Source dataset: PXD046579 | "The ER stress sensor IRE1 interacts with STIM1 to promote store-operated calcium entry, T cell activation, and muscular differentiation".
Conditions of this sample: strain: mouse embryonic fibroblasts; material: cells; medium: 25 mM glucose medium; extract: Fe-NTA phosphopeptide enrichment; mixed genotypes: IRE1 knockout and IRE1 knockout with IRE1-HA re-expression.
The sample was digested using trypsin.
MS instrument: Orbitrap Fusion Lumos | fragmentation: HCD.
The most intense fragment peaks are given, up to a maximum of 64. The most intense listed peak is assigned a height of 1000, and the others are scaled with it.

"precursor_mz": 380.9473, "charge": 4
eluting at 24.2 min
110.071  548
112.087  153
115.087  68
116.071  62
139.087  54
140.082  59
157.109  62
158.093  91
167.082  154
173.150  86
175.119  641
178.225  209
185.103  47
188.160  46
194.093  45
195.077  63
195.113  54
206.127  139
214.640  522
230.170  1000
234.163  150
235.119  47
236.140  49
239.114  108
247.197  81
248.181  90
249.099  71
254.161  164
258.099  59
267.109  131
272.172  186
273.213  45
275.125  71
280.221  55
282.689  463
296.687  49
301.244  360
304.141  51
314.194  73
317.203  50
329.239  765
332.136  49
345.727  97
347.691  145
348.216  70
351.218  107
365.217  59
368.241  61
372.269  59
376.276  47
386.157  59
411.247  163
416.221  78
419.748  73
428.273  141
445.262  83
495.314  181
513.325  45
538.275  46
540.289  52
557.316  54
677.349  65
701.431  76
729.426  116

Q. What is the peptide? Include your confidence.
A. (+229.16)-VPS(+79.97)PHHEPRR (prob. 0.99)

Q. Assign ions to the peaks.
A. 175.119: y1 +R, 428.273: y3 +PR, 214.640: y3++, 557.316: y4 +E, 347.691: y5++ +H, 416.221: y6++ +H, 329.239: b1 +(+229.16)-V, 157.109: y1-H2O, 158.093: y1-NH3, 314.194: y2-NH3, 411.247: y3-NH3, 206.127: y3-NH3++, 540.289: y4-NH3, 677.349: y5-NH3, 495.314: b3-H3PO4, 729.426: b5-H3PO4, 365.217: b5-H3PO4++, 301.244: a1, 235.119: PH internal, 239.114: HE-CO internal, 249.099: HE-H2O internal, 254.161: PR internal, 267.109: HE internal, 275.125: HH internal, 110.071: immonium H, 112.087: immonium R-NH3, 230.170: whole tag

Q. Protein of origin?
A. Inactive rhomboid protein 1 (Rhbdf1, Q6PIX5), residues 59 to 68.